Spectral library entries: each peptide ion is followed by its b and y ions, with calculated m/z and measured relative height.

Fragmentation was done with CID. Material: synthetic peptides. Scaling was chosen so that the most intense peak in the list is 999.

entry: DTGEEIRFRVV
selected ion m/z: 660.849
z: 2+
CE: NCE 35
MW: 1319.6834
|Product m/z|rel_int|Ion|
|---:|---:|---:|
|603.336|999|y10^2|
|552.775|105|b9^2|
|552.812|105|y9^2|
|395.258|97|y6^2|
|459.780|58|y7^2|
|520.324|31|y4|
|801.374|16|b7|
|532.189|14|b5|
|373.256|10|y3|
|217.082|6|b2|
|217.155|6|y2|
|403.146|6|b4|
|524.301|6|y8^2|
|338.716|5|y5^2|
|948.442|5|b8|
|645.273|4|b6|
|789.509|3|y6|
|401.190|3|b7^2|
|1104.543|2|b9|
|1104.616|2|y9|
|676.425|1|y5|
|274.103|1|b3|
|918.552|1|y7|
|1047.595|1|y8|
|1205.664|1|y10|
//

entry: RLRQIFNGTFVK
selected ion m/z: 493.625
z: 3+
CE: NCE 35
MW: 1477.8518
|Product m/z|rel_int|Ion|
|---:|---:|---:|
|617.346|999|b10^2|
|666.880|859|b11^2|
|667.436|620|b5|
|543.812|338|b9^2|
|665.362|51|y6|
|147.113|49|y1|
|464.777|47|b7^2|
|246.181|45|y2|
|661.883|31|y11^2|
|393.250|27|y3|
|407.756|23|b6^2|
|551.319|23|y5|
|812.430|18|y7|
|426.294|16|b3|
|277.680|15|b4^2|
|814.505|15|b6|
|213.650|15|b3^2|
|463.261|13|y8^2|
|270.192|8|b2|
|334.222|7|b5^2|
|925.514|7|y8|
|527.290|7|y9^2|
|605.341|7|y10^2|
|554.352|5|b4|
|494.297|5|y4|
|1233.685|5|b10|
|1053.573|3|y9|
|197.128|3|y3^2|
|406.719|3|y7^2|
|333.184|2|y6^2|
|276.163|2|y5^2|
|1086.617|1|b9|
|928.548|1|b7|
//

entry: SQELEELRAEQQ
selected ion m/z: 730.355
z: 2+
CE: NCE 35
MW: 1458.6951
|Product m/z|rel_int|Ion|
|---:|---:|---:|
|1185.575|999|b10|
|631.316|787|y5|
|985.495|707|b8|
|1313.633|556|b11|
|657.320|486|b11^2|
|1002.485|392|y8|
|873.442|367|y7|
|744.400|340|y6|
|1056.532|335|b9|
|829.394|284|b7|
|475.215|199|y4|
|458.225|196|b4|
|275.135|196|y2|
|1244.612|192|y10|
|1115.569|191|y9|
|345.140|156|b3|
|716.310|140|b6|
|587.267|133|b5|
|593.291|112|b10^2|
|216.098|65|b2|
|404.178|50|y3|
|622.810|50|y10^2|
|528.770|31|b9^2|
|686.839|17|y11^2|
|493.251|12|b8^2|
|558.288|10|y9^2|
|437.225|4|y7^2|
//

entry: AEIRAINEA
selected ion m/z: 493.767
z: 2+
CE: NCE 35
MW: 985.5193
|Product m/z|rel_int|Ion|
|---:|---:|---:|
|449.243|999|b8^2|
|654.393|652|b6|
|768.436|307|b7|
|333.140|271|y3|
|201.087|252|b2|
|786.447|197|y7|
|470.272|150|b4|
|673.363|98|y6|
|541.309|77|b5|
|384.722|61|b7^2|
|219.098|59|y2|
|517.262|48|y5|
|446.225|36|y4|
|458.248|34|y8^2|
|314.171|33|b3|
|897.479|32|b8|
|393.727|19|y7^2|
|327.700|7|b6^2|
|915.489|5|y8|
|271.158|1|b5^2|
//

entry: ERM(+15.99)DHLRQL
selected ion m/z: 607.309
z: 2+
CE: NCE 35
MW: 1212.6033
|Product m/z|rel_int|Ion|
|---:|---:|---:|
|666.405|999|y5|
|548.213|697|b4|
|542.788|505|y8^2|
|477.732|174|b7^2|
|541.762|45|b8^2|
|399.682|25|b6^2|
|416.262|23|y3|
|685.272|21|b5|
|260.160|21|y2|
|928.467|19|y7|
|433.186|13|b3|
|781.432|11|y6|
|954.457|11|b7|
|391.219|10|y6^2|
|798.356|10|b6|
|286.151|10|b2|
//

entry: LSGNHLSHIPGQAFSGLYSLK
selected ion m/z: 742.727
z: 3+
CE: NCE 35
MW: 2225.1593
|Product m/z|rel_int|Ion|
|---:|---:|---:|
|634.338|999|y12^2|
|959.506|494|b9|
|1267.668|185|y12|
|914.498|155|y8|
|690.880|115|y13^2|
|480.257|114|b9^2|
|846.422|109|b8|
|985.535|106|y9|
|767.430|105|y7|
|656.841|91|b13^2|
|621.323|84|b12^2|
|680.398|69|y6|
|423.714|53|b8^2|
|802.925|48|y15^2|
|858.944|36|b17^2|
|859.467|36|y16^2|
|510.292|34|y4|
|773.892|33|b15^2|
|622.331|33|b6|
|1170.615|33|y11|
|927.997|31|y17^2|
|940.476|27|b18^2|
|1113.580|26|b11|
|1113.594|26|y10|
|557.294|24|b11^2|
|557.301|24|y10^2|
|457.753|23|y8^2|
|347.229|18|y3|
|709.363|18|b7|
|983.992|17|b19^2|
|759.409|17|y14^2|
|1013.529|17|y19^2|
|509.247|14|b5|
|623.376|11|y5|
|372.188|8|b4|
|355.185|7|b7^2|
|260.197|6|y2|
|1057.045|5|y20^2|
|493.271|4|y9^2|
|1241.639|3|b12|
|384.219|2|y7^2|
|312.192|2|y5^2|
|258.145|2|b3|
|1312.676|2|b13|
|255.127|2|b5^2|
|340.703|2|y6^2|
|1380.752|1|y13|
|585.811|1|y11^2|
//

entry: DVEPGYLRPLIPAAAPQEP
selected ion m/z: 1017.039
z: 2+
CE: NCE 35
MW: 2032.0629
|Product m/z|rel_int|Ion|
|---:|---:|---:|
|959.507|999|b18^2|
|959.525|999|y18^2|
|1253.689|931|b11|
|780.389|715|y8|
|845.470|712|y16^2|
|1563.853|580|b15|
|470.225|302|y4|
|1492.816|166|b14|
|930.468|150|b8|
|1103.609|116|y11|
|774.367|92|b7|
|1259.711|91|y12|
|541.262|84|y5|
|1421.779|66|b13|
|1372.795|58|y13|
|894.986|53|b17^2|
|893.473|49|y9|
|782.430|45|b15^2|
|661.283|43|b6|
|1140.605|41|b10|
|1350.742|23|b12|
|683.336|19|y7|
|1689.932|16|y16|
|1660.906|16|b16|
|830.956|13|b16^2|
|627.348|12|b11^2|
|1788.964|12|b17|
|373.172|11|y3|
|612.299|10|y6|
|746.912|9|b14^2|
|1006.557|7|y10|
|1027.521|6|b9|
|1592.880|5|y15|
|768.433|4|y14^2|
|1535.858|4|y14|
|711.393|4|b13^2|
|498.219|3|b5|
|796.943|3|y15^2|
|344.145|2|b3|
|686.901|2|y13^2|
|570.806|1|b10^2|
//

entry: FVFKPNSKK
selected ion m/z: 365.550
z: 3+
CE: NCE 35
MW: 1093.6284
|Product m/z|rel_int|Ion|
|---:|---:|---:|
|424.753|999|y7^2|
|474.287|750|y8^2|
|351.219|370|y6^2|
|247.144|215|b2|
|147.113|131|y1|
|573.336|81|y5|
|287.171|65|y5^2|
|275.208|54|y2|
|476.283|47|y4|
|522.307|10|b4|
|820.435|8|b7|
|138.108|8|y2^2|
|362.240|8|y3|
|619.360|7|b5|
|733.403|2|b6|
|701.430|1|y6|
|848.499|1|y7|
|367.205|1|b6^2|
//